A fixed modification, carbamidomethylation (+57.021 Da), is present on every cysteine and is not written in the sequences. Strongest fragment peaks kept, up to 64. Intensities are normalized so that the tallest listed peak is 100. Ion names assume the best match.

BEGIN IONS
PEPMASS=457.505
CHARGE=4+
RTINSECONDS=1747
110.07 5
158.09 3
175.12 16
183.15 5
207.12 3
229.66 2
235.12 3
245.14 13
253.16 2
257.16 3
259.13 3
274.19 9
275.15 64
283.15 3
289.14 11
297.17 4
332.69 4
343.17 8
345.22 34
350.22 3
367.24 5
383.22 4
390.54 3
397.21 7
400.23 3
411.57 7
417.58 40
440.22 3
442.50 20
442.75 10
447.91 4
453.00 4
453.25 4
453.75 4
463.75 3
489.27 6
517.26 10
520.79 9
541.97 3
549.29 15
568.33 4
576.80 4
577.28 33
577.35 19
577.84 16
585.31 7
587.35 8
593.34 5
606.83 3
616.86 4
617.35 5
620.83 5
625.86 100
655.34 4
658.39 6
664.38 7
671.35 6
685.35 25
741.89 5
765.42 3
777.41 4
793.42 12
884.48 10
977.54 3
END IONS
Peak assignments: Imm-H at 110.07, y1-NH3+ at 158.09, y1+ at 175.12, internal PH-CO at 207.12, y4++ at 229.66, internal PH at 235.12, y2-NH3+ at 257.16, y2+ at 274.19, b5++ at 289.14, b3+ at 343.17, y3+ at 345.22, internal PLR at 367.24, b10+++ at 390.54, y11+++ at 417.58, b4+ at 440.22, y8++ at 442.75, prec-H2O++++ at 453.00, prec-NH3++++ at 453.25, b8-NH3++ at 463.75, b9++ at 520.79, a5+ at 549.29, y10-H2O++ at 568.33, b10-NH3++ at 576.80, b5+ at 577.28, b10++ at 585.31, y5+ at 587.35, internal PLRPE at 593.34, y11-H2O++ at 616.86, y11-NH3++ at 617.35, b11++ at 620.83, y11++ at 625.86, y6+ at 658.39, internal PLRPEA at 664.38, b12++ at 685.35, b13++ at 741.89, b14++ at 777.41, y8+ at 884.48
Proposed peptide: [Acetyl]-GSRPHPLRPEAELAVR (confidence 0.99)
PTMs: acetylation on the N-terminus
Calculated monoisotopic mass: 1825.9911 Da
Taxon: Homo sapiens
Observed mass: 1825.991 Da

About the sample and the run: The material is from Homo sapiens. Ions fragmented via HCD.